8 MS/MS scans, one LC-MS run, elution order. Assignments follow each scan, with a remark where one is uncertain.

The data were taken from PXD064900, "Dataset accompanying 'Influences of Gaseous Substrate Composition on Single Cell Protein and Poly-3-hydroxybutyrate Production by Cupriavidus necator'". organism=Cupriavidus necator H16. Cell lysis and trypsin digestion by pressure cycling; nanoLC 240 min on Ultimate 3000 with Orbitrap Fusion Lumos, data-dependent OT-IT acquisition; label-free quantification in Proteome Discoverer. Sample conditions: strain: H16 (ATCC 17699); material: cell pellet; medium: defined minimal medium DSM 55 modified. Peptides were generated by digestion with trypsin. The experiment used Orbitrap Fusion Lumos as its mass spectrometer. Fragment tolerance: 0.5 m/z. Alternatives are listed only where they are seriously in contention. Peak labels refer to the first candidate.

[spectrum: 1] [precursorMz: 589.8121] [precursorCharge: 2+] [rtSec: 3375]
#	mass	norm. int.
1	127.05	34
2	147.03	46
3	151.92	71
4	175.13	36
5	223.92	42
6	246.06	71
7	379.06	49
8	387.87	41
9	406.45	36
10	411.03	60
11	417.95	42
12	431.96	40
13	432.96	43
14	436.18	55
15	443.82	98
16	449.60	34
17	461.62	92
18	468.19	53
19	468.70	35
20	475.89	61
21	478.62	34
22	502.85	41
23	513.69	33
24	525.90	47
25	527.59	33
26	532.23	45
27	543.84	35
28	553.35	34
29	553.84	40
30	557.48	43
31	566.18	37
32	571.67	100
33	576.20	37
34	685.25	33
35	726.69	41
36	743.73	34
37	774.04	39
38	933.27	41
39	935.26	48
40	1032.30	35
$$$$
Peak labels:
246.06 y2
933.27 b8
175.13 y1
468.70 y8++
Rank 1: EINSIYVNAR [40%] / DGQRVTFEVK [10%]

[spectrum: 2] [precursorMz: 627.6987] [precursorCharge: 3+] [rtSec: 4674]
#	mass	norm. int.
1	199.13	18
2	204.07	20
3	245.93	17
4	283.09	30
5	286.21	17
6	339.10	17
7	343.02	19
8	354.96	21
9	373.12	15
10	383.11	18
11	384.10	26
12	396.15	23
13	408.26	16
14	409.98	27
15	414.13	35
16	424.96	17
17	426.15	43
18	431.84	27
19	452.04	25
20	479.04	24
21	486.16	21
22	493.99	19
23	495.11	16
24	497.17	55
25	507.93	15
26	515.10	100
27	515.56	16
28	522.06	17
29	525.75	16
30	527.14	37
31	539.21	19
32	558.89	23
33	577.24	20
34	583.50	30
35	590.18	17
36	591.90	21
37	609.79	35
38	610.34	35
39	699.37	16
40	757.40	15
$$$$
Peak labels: nothing assigned
Rank 1: no confident match

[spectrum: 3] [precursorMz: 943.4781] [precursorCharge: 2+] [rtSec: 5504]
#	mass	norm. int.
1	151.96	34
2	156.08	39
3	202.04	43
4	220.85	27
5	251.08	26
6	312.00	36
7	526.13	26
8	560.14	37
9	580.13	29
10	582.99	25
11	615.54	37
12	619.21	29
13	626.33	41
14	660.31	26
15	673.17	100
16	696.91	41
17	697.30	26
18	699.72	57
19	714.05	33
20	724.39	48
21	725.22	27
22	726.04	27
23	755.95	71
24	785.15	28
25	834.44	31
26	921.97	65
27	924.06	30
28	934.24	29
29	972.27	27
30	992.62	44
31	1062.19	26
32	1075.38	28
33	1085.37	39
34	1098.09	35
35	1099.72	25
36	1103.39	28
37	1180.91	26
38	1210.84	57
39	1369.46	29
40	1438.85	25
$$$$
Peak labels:
673.17 y7
1085.37 y11
934.24 p-H2O++
972.27 y10
Rank 1: VTEAGTLELEAVPGGSAER [60%]

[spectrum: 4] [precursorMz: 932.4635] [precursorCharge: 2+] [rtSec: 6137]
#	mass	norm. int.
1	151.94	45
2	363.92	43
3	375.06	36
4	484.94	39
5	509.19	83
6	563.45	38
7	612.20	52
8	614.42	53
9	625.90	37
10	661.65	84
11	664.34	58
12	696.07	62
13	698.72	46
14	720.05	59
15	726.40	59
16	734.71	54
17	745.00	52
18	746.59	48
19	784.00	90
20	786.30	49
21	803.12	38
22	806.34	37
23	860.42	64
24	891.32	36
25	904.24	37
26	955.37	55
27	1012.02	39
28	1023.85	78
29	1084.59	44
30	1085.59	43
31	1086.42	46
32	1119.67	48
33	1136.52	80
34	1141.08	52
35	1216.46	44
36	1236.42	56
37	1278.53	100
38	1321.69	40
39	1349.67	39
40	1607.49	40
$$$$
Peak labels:
1278.53 y13
1136.52 y11
860.42 y9
1349.67 y14
375.06 y3
891.32 b9
Rank 1: SDPSQAAAYLGTAQGALSR [90%]
Matched intensity: 17%
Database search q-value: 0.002
Protein: Lytic transglycosylase domain-containing protein (H16_A0250, Q0KF19)
Taxon: Cupriavidus necator
Residues the ladder does not order: S1-Q5, G11-A16, L17-R19

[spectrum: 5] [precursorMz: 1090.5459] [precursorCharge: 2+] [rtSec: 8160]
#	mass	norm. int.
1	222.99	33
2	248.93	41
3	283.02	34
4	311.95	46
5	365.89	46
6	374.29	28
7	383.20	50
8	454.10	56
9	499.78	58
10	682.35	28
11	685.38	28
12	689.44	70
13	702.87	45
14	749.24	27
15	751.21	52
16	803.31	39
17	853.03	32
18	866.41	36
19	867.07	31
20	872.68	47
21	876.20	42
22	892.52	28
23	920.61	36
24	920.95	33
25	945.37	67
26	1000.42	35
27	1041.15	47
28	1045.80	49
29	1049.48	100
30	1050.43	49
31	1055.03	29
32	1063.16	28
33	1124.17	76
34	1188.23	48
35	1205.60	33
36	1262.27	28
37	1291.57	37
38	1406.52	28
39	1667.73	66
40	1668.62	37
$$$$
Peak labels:
1049.48 y10
689.44 y6
383.20 b5-H2O
1050.43 y10 13C
1291.57 y12
1000.42 b10-H2O
283.02 b4-NH3
1055.03 y20++
374.29 y3
1406.52 y13
Rank 1: ANGGTIFLDEIGDTSPAFQVK [90%]
Matched intensity: 27%
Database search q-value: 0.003
Protein: Hydrogenase transcriptional regulatory protein HoxA (hoxA, P29267)
Taxon: Cupriavidus necator
Residues the ladder does not order: N2-L8, E10-I11, G12-S15, P16-F18, Q19-K21

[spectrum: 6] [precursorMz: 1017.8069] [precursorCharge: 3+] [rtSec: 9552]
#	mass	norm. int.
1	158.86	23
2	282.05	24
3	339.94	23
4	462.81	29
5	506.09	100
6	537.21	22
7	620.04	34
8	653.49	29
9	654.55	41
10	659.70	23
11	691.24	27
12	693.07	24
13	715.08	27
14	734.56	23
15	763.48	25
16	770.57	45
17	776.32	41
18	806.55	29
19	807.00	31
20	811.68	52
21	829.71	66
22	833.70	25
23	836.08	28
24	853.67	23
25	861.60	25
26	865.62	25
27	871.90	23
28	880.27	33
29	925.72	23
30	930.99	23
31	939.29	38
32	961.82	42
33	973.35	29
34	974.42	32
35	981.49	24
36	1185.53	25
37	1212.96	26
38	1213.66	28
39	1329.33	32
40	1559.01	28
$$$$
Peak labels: nothing assigned
Rank 1: unassigned

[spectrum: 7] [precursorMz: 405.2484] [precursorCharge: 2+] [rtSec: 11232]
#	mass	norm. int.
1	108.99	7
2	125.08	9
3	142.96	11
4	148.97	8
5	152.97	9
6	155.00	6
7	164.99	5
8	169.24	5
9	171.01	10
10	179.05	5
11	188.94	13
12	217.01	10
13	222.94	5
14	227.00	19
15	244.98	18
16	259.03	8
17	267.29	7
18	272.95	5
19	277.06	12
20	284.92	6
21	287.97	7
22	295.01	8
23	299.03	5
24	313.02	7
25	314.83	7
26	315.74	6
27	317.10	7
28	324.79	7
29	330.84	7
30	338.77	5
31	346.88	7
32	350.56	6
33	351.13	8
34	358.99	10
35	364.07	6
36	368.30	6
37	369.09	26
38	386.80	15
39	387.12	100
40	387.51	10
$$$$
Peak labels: nothing assigned
Rank 1: no peptide assigned

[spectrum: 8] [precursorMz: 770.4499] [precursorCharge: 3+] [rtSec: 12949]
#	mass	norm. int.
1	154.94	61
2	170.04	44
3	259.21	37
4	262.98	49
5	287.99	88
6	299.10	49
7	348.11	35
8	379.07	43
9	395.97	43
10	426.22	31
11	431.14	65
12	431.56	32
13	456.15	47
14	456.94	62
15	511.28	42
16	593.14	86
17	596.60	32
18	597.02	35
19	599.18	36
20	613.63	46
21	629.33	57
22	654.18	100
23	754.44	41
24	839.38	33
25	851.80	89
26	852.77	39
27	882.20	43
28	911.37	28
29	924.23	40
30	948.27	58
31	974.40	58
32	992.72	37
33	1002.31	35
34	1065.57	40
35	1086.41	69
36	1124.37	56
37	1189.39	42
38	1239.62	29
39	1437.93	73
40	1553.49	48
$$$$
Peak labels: nothing assigned
Rank 1: unknown